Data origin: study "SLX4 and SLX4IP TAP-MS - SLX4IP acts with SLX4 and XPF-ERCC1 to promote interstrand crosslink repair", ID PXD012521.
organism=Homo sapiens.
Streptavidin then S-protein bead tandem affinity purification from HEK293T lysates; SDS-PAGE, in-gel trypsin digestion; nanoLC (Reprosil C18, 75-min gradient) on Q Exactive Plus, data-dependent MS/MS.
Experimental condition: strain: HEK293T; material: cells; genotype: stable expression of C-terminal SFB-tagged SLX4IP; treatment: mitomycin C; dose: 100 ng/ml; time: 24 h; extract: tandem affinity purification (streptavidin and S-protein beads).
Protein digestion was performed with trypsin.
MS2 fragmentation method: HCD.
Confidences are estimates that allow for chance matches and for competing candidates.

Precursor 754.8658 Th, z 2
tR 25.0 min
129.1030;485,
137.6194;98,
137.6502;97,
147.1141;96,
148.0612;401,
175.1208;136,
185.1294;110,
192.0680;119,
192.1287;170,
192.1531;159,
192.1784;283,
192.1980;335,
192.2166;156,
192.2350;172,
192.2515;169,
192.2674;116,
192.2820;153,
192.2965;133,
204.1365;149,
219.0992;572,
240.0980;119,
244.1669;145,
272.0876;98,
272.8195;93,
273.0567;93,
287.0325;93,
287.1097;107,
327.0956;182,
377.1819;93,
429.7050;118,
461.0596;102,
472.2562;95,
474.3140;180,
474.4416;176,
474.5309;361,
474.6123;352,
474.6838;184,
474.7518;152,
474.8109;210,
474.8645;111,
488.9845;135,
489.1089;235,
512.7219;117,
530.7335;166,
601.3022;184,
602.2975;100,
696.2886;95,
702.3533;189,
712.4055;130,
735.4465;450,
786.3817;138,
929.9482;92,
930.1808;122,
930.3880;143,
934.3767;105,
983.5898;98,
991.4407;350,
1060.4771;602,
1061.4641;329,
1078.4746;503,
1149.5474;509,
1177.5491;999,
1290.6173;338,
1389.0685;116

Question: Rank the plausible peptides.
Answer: RDTVETSSDSVIAE (very strong, 99%)

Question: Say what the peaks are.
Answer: 148.0612: y1 | 219.0992: y2 | 472.2562: b4 | 601.3022: b5 | 702.3533: b6 | 991.4407: b9 | 1078.4746: b10 | 1177.5491: b11 | 1290.6173: b12 | 429.7050: b8-H2O 2+ | 1060.4771: b10-H2O | 1061.4641: b10-NH3 | 530.7335: b10-H2O 2+ | 1149.5474: a11

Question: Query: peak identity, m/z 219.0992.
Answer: Peak m/z 219.0992 -> y2: the last 2 residues (AE), charge 1+.

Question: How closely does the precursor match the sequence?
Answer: We calculate m/z 754.8574, so the error is +11.2 ppm.

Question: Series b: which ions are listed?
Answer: b4, b5, b6, b9, b10, b11 and b12.